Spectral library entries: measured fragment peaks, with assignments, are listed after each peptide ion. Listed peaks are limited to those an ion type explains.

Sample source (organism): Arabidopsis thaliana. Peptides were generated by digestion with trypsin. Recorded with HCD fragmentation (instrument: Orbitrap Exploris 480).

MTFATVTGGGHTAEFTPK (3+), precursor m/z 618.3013
m/z=120.081, height=100, ion=F immonium
m/z=244.166, height=96, ion=y2
m/z=205.101, height=72, ion=a2
m/z=1202.583, height=71, ion=y12
m/z=601.795, height=60, ion=y12++
m/z=233.096, height=51, ion=b2
m/z=173.129, height=46, ion=internal TV-CO
m/z=215.085, height=42, ion=b2-H2O
m/z=1101.534, height=41, ion=y11
m/z=221.129, height=36, ion=internal TF-CO
m/z=320.161, height=32, ion=internal TFA
m/z=362.154, height=29, ion=b3-H2O
m/z=129.103, height=26, ion=y1-H2O
m/z=701.853, height=25, ion=y14++
m/z=219.114, height=23, ion=internal FA
m/z=226.156, height=23, ion=y2-H2O
m/z=147.113, height=23, ion=y1
m/z=793.411, height=23, ion=y7
m/z=302.151, height=22, ion=internal TFA-H2O
m/z=737.372, height=20, ion=y15++
m/z=592.789, height=20, ion=y12-H2O++
m/z=551.271, height=19, ion=y11++
m/z=249.124, height=19, ion=internal TF
m/z=201.124, height=19, ion=internal TV
m/z=191.118, height=18, ion=internal FA-CO
m/z=1044.517, height=17, ion=y10
m/z=345.214, height=14, ion=y3
m/z=728.365, height=13, ion=y15-H2O++
m/z=1301.649, height=12, ion=y13
Assignment confidence: firm

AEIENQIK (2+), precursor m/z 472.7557
m/z=173.093, height=100, ion=a2
m/z=744.427, height=82, ion=y6
m/z=631.343, height=67, ion=y5
m/z=201.088, height=66, ion=b2
m/z=502.300, height=29, ion=y4
m/z=485.236, height=26, ion=internal IENQ
m/z=147.113, height=22, ion=y1
m/z=129.103, height=18, ion=y1-H2O
m/z=243.109, height=14, ion=internal NQ
m/z=215.140, height=14, ion=internal EI-CO
m/z=372.152, height=13, ion=internal ENQ
m/z=130.087, height=12, ion=y1-NH3
m/z=613.332, height=11, ion=y5-H2O
m/z=243.135, height=10, ion=internal EI
m/z=260.198, height=10, ion=y2
m/z=855.462, height=8, ion=y7-H2O
m/z=354.142, height=7, ion=internal ENQ-H2O
m/z=873.473, height=7, ion=y7
m/z=372.718, height=6, ion=y6++
m/z=371.230, height=6, ion=y3-NH3
m/z=356.195, height=6, ion=internal NQI
m/z=314.172, height=5, ion=b3
m/z=388.257, height=5, ion=y3
Assignment confidence: firm